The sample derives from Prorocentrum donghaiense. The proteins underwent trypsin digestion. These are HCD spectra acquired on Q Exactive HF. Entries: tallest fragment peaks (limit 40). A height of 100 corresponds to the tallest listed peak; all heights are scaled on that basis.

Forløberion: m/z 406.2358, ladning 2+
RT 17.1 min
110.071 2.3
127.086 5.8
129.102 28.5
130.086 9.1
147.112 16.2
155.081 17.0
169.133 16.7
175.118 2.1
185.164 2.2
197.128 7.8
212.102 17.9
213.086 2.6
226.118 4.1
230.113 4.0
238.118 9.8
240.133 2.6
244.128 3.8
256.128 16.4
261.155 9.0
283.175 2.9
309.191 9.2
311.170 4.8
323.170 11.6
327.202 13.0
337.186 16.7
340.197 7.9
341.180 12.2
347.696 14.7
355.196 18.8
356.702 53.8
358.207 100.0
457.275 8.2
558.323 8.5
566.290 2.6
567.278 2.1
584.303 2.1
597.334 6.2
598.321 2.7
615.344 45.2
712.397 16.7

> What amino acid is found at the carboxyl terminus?
Lysine, symbol K.

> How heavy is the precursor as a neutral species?
810.457 Da = 2 × (m/z − 1.00728).

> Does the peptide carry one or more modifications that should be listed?
No, none to report.

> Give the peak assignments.
147.112 y1 | 261.155 y2 | 358.207 y3 | 457.275 y4 | 558.323 y5 | 615.344 y6 | 712.397 y7 | 356.702 y7 2+ | 197.128 b2 | 355.196 b4 | 129.102 y1-H2O | 130.086 y1-NH3 | 244.128 y2-NH3 | 340.197 y3-H2O | 341.180 y3-NH3 | 597.334 y6-H2O | 598.321 y6-NH3 | 347.696 y7-H2O 2+ | 337.186 b4-H2O | 169.133 a2 | 327.202 a4 | 127.086 internal-PG-CO | 155.081 internal-PG | 212.102 internal-PN | 238.118 internal-PGT-H2O | 256.128 internal-PGT | 311.170 internal-VPN | 566.290 internal-PGTVPN

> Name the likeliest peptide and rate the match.
VPGTVPNK (secure, 99%)

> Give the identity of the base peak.
Assignment for m/z 358.207: y3, i.e. the last 3 residues (PNK), charge 1+.

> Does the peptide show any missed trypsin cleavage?
No, none.